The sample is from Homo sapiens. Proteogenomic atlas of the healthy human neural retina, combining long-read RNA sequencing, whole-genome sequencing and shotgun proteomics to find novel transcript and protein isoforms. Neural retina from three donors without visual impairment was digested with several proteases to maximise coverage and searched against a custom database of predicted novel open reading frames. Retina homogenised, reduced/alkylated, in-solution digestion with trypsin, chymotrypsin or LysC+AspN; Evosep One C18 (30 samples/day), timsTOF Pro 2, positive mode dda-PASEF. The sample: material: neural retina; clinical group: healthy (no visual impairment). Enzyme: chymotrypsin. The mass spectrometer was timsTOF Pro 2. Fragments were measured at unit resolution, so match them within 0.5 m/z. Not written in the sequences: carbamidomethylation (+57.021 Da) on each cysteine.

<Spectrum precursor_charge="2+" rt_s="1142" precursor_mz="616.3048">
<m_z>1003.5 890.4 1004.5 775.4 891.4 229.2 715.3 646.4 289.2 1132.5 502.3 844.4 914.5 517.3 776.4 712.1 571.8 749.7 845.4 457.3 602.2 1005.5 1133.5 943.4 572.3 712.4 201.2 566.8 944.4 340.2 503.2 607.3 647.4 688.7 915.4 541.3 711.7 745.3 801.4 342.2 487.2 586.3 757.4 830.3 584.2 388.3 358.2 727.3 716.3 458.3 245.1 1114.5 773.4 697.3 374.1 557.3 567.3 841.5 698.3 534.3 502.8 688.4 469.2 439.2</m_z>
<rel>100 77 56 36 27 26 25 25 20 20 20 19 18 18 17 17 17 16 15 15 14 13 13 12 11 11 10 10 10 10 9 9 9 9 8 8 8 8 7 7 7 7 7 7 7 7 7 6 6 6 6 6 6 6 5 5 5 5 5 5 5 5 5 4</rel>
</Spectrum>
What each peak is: [(289.2, "y3 +KAA"), (388.3, "y4 +V"), (517.3, "y5 +E"), (646.4, "y6 +E"), (775.4, "y7 +E"), (890.4, "y8 +D"), (1003.5, "y9 +L"), (502.3, "y9++"), (1132.5, "y10 +E"), (566.8, "y10++"), (229.2, "b2 +VE"), (342.2, "b3 +L"), (457.3, "b4 +D"), (586.3, "b5 +E"), (715.3, "b6 +E"), (844.4, "b7 +E"), (943.4, "b8 +V"), (571.8, "b10++ +KA"), (757.4, "y7-H2O"), (1114.5, "y10-H2O"), (439.2, "b4-H2O"), (697.3, "b6-H2O"), (201.2, "a2"), (607.3, "p-H2O++"), (458.3, "b4 isotope"), (647.4, "y6 isotope"), (716.3, "b6 isotope"), (776.4, "y7 isotope"), (891.4, "y8 isotope"), (1004.5, "y9 isotope"), (1133.5, "y10 isotope")]
Peptide: VELDEEEVKAA
Probability: 0.99
Not ruled out: -
Modifications: none
Molecular formula: C52H86N12O22
Calculated monoisotopic mass: 1230.5980 Da
Mass error: -2.4 ppm
Bond coverage: 9 of 10
Organism: Homo sapiens
Measured neutral mass: 1230.595 Da
Cleavage: one end was not made by the enzyme
Residues the ladder does not order: K9-A10